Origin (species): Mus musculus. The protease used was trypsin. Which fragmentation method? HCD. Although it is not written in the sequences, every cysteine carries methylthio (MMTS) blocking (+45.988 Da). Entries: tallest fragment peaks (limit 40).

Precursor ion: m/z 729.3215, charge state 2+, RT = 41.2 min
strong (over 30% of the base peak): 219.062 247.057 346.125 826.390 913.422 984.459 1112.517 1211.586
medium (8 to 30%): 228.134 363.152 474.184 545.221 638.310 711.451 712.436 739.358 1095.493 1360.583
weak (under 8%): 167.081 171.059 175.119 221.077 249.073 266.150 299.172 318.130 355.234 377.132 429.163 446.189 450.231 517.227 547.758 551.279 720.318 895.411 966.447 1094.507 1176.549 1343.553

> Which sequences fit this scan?
1. PCVQASSTSTSTSR, probability 0.99

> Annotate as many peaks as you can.
175.119 (y1), 219.062 (a2), 221.077 (int. CV-CO), 228.134 (int. VQ), 247.057 (b2), 249.073 (int. CV), 299.172 (int. VQA), 318.130 (a3), 346.125 (b3), 363.152 (int. SSTS), 377.132 (int. CVQ), 446.189 (a4), 450.231 (y4), 474.184 (b4), 517.227 (a5), 545.221 (b5), 547.758 (y11-H2O(2+)), 551.279 (y5), 638.310 (y6), 720.318 (parent-H2O(2+)), 739.358 (y7), 826.390 (y8), 895.411 (y9-H2O), 913.422 (y9), 966.447 (y10-H2O), 984.459 (y10), 1094.507 (y11-H2O), 1095.493 (y11-NH3), 1112.517 (y11), 1211.586 (y12), 1343.553 (y13-NH3), 1360.583 (y13)

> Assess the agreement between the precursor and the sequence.
The calculated m/z is 729.3216, so the error is -0.1 ppm.

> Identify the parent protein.
MORC family CW-type zinc finger protein 3 (Morc3, F7BJB9), residues 625 to 638.

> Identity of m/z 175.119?
The ion y1 gives the peak at m/z 175.119; it corresponds to the last residue (R), charge 1+.

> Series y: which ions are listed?
y1, y4, y5, y6, y7, y8, y9, y10, y11, y12 and y13.